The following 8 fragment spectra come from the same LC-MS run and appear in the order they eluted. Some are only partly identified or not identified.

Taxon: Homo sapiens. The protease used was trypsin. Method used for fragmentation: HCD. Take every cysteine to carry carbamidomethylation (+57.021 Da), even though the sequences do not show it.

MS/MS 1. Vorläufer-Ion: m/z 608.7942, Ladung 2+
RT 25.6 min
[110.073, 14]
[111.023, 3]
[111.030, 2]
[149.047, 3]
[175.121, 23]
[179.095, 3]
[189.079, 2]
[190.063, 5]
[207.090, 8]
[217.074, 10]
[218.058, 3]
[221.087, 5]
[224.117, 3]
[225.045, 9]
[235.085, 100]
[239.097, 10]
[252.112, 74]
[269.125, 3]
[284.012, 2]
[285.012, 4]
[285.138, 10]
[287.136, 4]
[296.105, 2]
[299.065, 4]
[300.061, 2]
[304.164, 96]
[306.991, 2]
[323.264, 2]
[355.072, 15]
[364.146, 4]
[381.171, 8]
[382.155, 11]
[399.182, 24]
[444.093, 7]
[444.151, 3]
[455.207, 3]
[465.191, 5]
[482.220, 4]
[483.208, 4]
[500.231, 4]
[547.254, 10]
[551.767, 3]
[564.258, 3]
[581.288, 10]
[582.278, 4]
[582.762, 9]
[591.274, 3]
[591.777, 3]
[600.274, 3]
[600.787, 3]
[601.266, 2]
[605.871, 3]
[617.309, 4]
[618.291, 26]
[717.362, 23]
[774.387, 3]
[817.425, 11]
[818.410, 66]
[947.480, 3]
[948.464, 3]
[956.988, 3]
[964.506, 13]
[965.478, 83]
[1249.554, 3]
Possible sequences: {"NHFTVAQN[Deamidated]ER": "confident, 98%"}
Intensity explained: 76%
Peak assignments: 235.085 [b2-NH3], 304.164 [y2], 965.478 [y8], 252.112 [b2], 818.410 [y7], 618.291 [y5], 399.182 [b3], 175.121 [y1], 717.362 [y6], 110.073 [imm H], 382.155 [b3-NH3], 547.254 [y4], 581.288 [b5-H2O], 285.138 [int(HF)], 381.171 [b3-H2O], 582.278 [b5-NH3], 482.220 [b4-H2O], 483.208 [b4-NH3], 500.231 [b4], 287.136 [y2-NH3], 224.117 [a2], 601.266 [y5-NH3]

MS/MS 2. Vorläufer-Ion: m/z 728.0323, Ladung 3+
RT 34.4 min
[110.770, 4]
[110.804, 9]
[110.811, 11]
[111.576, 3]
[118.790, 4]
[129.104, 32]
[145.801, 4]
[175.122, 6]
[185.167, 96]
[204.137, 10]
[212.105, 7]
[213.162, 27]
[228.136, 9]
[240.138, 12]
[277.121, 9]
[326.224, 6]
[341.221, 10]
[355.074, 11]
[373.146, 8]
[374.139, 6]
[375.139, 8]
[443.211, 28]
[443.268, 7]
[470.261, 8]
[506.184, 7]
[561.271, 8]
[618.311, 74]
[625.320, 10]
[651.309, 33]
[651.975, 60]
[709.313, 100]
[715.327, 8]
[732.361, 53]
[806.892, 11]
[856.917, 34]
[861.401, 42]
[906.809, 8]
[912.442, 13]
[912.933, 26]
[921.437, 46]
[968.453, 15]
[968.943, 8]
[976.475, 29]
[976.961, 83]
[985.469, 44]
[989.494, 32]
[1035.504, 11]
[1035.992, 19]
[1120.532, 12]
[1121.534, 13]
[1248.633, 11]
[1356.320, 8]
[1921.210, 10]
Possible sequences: {"IVQETSFEKMKENPMTNR": "confident, 99%"}
Intensity explained: 59%
Peak assignments: 185.167 [a2], 976.961 [y16-NH3^2+], 618.311 [y5], 732.361 [y6], 921.437 [y15^2+], 985.469 [y16^2+], 861.401 [y7], 856.917 [y14^2+], 989.494 [y8], 976.475 [y16-H2O^2+], 213.162 [b2], 912.933 [y15-NH3^2+], 1121.534 [y9 isotope], 912.442 [y15-H2O^2+], 1120.532 [y9], 1248.633 [y10], 341.221 [b3], 228.136 [int(VQ)], 277.121 [int(FE)], 715.327 [y6-NH3], 470.261 [b4], 212.105 [int(NP)], 175.122 [y1]

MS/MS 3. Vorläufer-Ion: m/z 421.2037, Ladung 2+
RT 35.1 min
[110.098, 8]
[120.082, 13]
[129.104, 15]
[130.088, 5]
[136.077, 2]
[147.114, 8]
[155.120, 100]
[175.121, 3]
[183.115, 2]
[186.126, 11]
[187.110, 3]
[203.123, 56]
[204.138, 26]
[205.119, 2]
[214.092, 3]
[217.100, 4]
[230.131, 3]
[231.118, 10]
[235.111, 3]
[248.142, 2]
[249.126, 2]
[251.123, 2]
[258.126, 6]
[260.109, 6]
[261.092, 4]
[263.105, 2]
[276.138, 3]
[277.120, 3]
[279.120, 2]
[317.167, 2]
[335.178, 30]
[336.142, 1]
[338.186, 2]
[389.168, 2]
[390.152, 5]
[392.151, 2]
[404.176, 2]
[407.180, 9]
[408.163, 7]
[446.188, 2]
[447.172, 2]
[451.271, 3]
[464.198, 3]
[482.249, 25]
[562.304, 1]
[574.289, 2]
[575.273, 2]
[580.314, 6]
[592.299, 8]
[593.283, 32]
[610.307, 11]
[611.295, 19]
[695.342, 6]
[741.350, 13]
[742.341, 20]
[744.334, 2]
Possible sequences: {"VMQ[Deamidated]FMGK": "fairly confident, 85%", "VMQFMGK isolated at M+1": "doubtful, 10%"}
Intensity explained: 50%
Peak assignments (first sequence): 203.123 [a2], 335.178 [y3], 204.138 [y2], 482.249 [y4], 742.341 [y6], 611.295 [y5], 129.104 [y1-H2O], 120.082 [imm F], 186.126 [y2-H2O], 231.118 [b2], 147.114 [y1], 408.163 [int(MQ[Deamidated]F)], 130.088 [y1-NH3], 261.092 [int(MQ[Deamidated])], 277.120 [int(Q[Deamidated]F)], 187.110 [y2-NH3], 317.167 [y3-H2O], 249.126 [int(Q[Deamidated]F-CO)], 251.123 [int(FM-CO)], 279.120 [int(FM)], 336.142 [int(FMG)]

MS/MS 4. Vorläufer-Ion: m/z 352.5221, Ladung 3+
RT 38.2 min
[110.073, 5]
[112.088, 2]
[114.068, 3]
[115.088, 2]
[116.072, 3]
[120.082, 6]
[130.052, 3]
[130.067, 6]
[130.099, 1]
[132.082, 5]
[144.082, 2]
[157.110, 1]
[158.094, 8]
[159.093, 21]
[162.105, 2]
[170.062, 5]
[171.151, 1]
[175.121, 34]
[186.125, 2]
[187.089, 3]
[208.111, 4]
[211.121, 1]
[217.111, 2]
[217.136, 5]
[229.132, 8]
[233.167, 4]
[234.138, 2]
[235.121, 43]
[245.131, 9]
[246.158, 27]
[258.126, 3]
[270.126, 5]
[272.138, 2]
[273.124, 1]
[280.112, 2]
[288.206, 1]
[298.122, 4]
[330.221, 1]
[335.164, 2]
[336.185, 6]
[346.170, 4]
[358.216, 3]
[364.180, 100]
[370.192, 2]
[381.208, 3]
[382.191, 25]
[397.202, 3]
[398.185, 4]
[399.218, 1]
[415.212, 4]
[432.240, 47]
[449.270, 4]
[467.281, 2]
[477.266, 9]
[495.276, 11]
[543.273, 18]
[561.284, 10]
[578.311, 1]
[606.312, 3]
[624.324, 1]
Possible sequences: {"HPFIEWAR": "confident, 99%"}
Intensity explained: 82%
Peak assignments: 364.180 [b3-H2O], 432.240 [y3], 235.121 [b2], 175.121 [y1], 246.158 [y2], 382.191 [b3], 159.093 [imm W], 543.273 [y4-H2O], 495.276 [b4], 561.284 [y4], 245.131 [int(PF)], 477.266 [b4-H2O], 158.094 [y1-NH3], 229.132 [y2-NH3], 120.082 [imm F], 110.073 [imm H], 217.136 [int(PF-CO)], 415.212 [y3-NH3], 208.111 [y3-NH3^2+], 358.216 [int(PFI)], 606.312 [b5-H2O], 258.126 [int(WA)], 467.281 [a4], 112.088 [imm R-NH3], 272.138 [y4-H2O^2+], 217.111 [b2-H2O], 624.324 [b5], 157.110 [y1-H2O]

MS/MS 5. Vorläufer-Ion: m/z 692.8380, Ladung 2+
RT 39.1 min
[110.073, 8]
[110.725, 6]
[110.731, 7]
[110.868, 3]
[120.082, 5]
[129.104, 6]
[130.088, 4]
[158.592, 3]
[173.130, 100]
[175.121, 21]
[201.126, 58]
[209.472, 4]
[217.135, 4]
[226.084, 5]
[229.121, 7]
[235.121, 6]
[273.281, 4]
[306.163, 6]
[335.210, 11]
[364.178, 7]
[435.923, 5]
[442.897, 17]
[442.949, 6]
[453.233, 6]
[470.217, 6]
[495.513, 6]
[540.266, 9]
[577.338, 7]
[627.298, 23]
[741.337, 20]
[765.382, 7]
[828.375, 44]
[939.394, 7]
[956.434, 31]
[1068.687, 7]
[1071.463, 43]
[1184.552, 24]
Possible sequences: {"SILDQSISSFMR isolated at M+1": "tentative, 45%", "SILDQ[Deamidated]SISSFMR": "tentative, 40%"}
Peak assignments (first sequence): 173.130 [a2], 201.126 [b2], 627.298 [y5], 175.121 [y1], 540.266 [y4], 229.121 [int(LD)], 453.233 [y3], 306.163 [y2], 120.082 [imm F]

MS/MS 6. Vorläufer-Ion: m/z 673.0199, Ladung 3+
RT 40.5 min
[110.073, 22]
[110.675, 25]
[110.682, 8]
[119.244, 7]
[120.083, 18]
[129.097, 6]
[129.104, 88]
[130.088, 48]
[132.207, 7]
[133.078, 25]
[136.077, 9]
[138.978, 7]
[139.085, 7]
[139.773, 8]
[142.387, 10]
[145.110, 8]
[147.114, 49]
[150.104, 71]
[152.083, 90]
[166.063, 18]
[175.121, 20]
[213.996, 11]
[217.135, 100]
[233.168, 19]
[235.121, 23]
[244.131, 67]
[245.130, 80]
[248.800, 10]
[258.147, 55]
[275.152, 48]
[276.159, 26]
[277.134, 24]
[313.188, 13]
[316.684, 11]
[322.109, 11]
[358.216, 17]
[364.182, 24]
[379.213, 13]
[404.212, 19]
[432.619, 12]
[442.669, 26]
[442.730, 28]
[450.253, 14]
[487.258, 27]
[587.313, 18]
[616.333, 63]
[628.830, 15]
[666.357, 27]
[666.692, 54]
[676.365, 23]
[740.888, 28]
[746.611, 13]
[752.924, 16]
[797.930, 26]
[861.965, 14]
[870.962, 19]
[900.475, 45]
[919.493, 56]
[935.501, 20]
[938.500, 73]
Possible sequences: {"[Acetyl]-HPFIEWARPPQPSGVEK": "confident, 99%"}
Intensity explained: 49%
Peak assignments: 152.083 [a1], 129.104 [y1-H2O], 938.500 [y9], 244.131 [int(SGV)], 616.333 [y6], 919.493 [y16^2+], 258.147 [y2-H2O], 147.114 [y1], 130.088 [y1-NH3], 740.888 [y13^2+], 487.258 [int(PFIE)], 276.159 [y2], 364.182 [y7-NH3^2+], 277.134 [b2], 676.365 [y12^2+], 110.073 [imm H], 870.962 [y15^2+], 120.083 [imm F], 358.216 [int(PFI)], 628.830 [b10-NH3^2+], 861.965 [y15-H2O^2+]

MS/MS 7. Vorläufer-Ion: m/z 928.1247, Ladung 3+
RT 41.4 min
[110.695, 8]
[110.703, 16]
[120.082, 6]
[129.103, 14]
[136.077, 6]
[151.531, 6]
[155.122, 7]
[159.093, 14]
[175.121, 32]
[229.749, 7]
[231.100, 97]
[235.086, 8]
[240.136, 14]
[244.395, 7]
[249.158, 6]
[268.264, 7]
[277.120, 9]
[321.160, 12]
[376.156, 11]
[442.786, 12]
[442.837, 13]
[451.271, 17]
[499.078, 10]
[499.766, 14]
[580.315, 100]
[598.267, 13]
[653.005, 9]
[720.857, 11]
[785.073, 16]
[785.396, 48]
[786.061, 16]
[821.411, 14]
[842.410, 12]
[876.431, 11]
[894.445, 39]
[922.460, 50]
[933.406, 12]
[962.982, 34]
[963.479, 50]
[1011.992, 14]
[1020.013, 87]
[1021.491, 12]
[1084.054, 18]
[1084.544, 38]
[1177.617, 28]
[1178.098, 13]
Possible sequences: {"GTVGDWKNHFTVAQNERFDEIYR": "fairly confident, 90%"}
Intensity explained: 53%
Peak assignments: 580.315 [y4], 1020.013 [y16^2+], 922.460 [p-NH3^3+], 963.479 [y15^2+ isotope], 894.445 [y14^2+], 962.982 [y15^2+], 175.121 [y1], 1084.054 [y17^2+], 451.271 [y3], 159.093 [imm W], 240.136 [b3-H2O], 499.766 [y7^2+], 598.267 [b6-H2O], 321.160 [y2-NH3], 842.410 [y6], 720.857 [y11^2+], 136.077 [imm Y], 120.082 [imm F]

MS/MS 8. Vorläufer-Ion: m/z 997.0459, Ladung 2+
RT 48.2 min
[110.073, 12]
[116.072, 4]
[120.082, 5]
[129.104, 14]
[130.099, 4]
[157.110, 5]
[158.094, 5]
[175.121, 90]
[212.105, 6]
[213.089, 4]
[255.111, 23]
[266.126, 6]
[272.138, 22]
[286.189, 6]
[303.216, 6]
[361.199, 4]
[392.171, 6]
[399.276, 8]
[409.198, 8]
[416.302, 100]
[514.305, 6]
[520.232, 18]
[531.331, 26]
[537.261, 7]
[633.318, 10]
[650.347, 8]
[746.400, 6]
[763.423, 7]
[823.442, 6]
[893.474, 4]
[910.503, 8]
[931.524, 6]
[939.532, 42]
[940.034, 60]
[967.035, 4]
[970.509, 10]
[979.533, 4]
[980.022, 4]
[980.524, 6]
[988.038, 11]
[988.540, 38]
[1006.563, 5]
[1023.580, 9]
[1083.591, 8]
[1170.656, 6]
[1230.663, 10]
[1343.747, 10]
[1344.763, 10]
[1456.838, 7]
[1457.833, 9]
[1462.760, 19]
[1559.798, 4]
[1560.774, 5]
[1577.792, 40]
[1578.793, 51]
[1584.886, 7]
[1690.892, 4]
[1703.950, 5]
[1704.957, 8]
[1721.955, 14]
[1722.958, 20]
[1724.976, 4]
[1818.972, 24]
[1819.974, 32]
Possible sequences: {"DRHQILFLFYEDIKR": "confident, 99%"}
Intensity explained: 92%
Peak assignments: 416.302 [y3], 175.121 [y1], 940.034 [y14^2+ isotope], 1578.793 [b12 isotope], 939.532 [y14^2+], 1577.792 [b12], 988.540 [p-NH3^2+], 1819.974 [b14 isotope], 531.331 [y4], 1818.972 [b14], 255.111 [b2-NH3], 272.138 [b2], 1722.958 [y13 isotope], 1462.760 [b11], 520.232 [b4-NH3], 1721.955 [y13], 110.073 [imm H], 988.038 [p-H2O^2+], 1230.663 [y9], 970.509 [y7], 633.318 [b5-NH3], 1343.747 [y10], 1457.833 [y11 isotope], 1023.580 [b8], 1083.591 [y8], 399.276 [y3-NH3], 1704.957 [y13-H2O isotope], 910.503 [b7], 409.198 [b3], 650.347 [b5], 763.423 [b6], 1456.838 [y11], 1584.886 [y12], 537.261 [b4], 746.400 [b6-NH3], 266.126 [int(HQ)], 286.189 [y2-NH3], 514.305 [y4-NH3], 1170.656 [b9], 303.216 [y2], 823.442 [y6], 392.171 [b3-NH3], 157.110 [y1-H2O], 1703.950 [y13-H2O], 1560.774 [b12-NH3], 158.094 [y1-NH3], 120.082 [imm F], 1006.563 [b8-NH3], 1559.798 [b12-H2O], 1690.892 [b13], 893.474 [b7-NH3]